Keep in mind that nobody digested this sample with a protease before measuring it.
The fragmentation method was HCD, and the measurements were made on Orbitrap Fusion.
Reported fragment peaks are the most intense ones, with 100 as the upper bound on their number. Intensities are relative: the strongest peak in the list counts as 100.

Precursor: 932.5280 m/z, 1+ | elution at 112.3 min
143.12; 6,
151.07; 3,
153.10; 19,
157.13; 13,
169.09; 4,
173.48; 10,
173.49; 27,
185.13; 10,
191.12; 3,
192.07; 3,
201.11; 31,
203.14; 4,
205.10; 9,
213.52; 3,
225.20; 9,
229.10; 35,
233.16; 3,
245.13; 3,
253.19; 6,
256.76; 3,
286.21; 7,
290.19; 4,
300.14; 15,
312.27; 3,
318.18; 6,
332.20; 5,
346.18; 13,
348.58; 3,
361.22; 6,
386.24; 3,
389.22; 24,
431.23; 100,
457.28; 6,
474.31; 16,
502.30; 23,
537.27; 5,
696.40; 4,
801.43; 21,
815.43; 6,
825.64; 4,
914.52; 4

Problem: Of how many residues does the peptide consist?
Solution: 9 residues long.

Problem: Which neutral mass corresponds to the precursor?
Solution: Neutral mass: 931.521 Da; formula: (m/z − 1.00728) × 1.

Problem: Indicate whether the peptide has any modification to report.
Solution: None.

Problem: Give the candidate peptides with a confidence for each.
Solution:
#1 ALFGIPMAL - 99%

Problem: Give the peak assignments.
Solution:
157.13 → a2
185.13 → b2
201.11 → PM-CO internal
203.14 → y2
205.10 → FG internal
229.10 → PM internal
300.14 → PMA internal
318.18 → LFG internal
332.20 → b3
361.22 → a4
389.22 → b4
431.23 → y4
474.31 → a5
502.30 → b5
801.43 → b8
914.52 → parent-H2O

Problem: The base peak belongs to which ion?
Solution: Peak m/z 431.23 -> y4: the last 4 residues (PMAL), charge 1+.

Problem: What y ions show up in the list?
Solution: y2 and y4.

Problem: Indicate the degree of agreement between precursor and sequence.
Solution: Error +0.7 ppm vs. calculated m/z 932.5274.